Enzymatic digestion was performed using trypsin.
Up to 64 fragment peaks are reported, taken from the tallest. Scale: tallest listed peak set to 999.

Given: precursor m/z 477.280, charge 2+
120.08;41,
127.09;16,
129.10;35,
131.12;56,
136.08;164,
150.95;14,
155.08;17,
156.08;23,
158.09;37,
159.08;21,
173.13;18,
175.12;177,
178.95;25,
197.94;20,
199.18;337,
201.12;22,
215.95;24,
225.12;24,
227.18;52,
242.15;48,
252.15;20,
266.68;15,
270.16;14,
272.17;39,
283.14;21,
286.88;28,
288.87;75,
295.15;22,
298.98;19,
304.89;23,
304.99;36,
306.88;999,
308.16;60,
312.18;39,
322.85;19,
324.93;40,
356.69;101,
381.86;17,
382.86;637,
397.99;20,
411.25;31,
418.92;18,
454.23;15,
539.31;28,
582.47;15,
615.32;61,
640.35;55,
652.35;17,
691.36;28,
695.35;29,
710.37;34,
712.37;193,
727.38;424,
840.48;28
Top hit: LISTQVHR (high)
Modifications: none; Molecular formula: C41H72N14O12; Theoretical neutral mass: 952.5454 Da; Explained intensity: 29%; Cleavages seen: 7 of 7; Protein: CBS domain-containing protein (PTSG_03873, F2U5M5); Location: 288-295; Organism: Salpingoeca rosetta; Residues the ladder does not order: none
Ion assignments: 158.09 y_1-NH3, 175.12 y_1, 199.18 a_2, 227.18 b_2, 270.16 y_4++, 295.15 y_2-NH3, 312.18 y_2, 411.25 y_3, 539.31 y_4, 640.35 y_5, 710.37 y_6-NH3, 727.38 y_6, 840.48 y_7